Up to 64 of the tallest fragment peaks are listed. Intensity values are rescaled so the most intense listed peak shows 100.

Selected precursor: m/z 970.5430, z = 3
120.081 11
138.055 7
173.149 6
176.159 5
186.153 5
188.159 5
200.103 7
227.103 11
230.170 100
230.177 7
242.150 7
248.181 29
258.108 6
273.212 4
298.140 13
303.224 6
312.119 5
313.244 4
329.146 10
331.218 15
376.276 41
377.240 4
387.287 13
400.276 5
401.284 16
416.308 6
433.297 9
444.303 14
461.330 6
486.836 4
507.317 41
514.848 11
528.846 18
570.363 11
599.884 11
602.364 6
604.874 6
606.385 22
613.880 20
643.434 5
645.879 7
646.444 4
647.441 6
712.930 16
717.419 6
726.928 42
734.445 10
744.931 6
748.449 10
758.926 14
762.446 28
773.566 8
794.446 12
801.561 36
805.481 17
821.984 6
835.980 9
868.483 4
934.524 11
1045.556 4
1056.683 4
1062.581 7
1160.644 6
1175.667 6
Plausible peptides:
1) [TMT6plex]-TLK[TMT6plex]PGTM[Oxidation]SPEAFLQEAQVMK[TMT6plex], probability 99%
Modifications: a TMT 6/10/11-plex tag on the N-terminus, a TMT 6/10/11-plex tag on K3, oxidation on M7 and a TMT 6/10/11-plex tag on K20; Formula: C121[13C]12H220N27[15N]3O37S2; Calculated mass: 2908.6011 Da; Mass error: +2.1 ppm; Intensity explained: 61%; Bonds covered: 16 of 19; Source protein: Proto-oncogene tyrosine-protein kinase Src (Src, Q9WUD9); Taxon: Rattus norvegicus; Precursor neutral mass: 2908.607 Da; Residues the ladder does not order: P4-T6, P9-E10
Peak annotations:
120.081,F immonium
200.103,AQ internal
227.103,PE internal
230.170,tag ion
242.150,LQ internal
258.108,QE internal
298.140,PEA internal
303.224,a_1
329.146,QEA internal
331.218,b_1
376.276,y_1
401.284,b_3 2+
416.308,a_2
444.303,b_2
507.317,y_2
528.846,b_6 2+
602.364,b_7 2+
606.385,y_3
645.879,b_8 2+
717.419,y_4-NH3
734.445,y_4
758.926,b_10 2+
773.566,a_3
794.446,b_11 2+
801.561,b_3
805.481,y_5
934.524,y_6
1045.556,y_7-NH3
1056.683,b_6
1062.581,y_7
1175.667,y_8

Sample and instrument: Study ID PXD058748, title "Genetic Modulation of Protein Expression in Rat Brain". The sample was obtained from Rattus norvegicus. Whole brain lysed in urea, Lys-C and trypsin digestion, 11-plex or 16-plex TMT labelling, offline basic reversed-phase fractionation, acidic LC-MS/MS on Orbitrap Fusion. The sample: material: whole brain. Peptides were produced with trypsin as the protease. Run on Orbitrap Fusion, fragmented with HCD.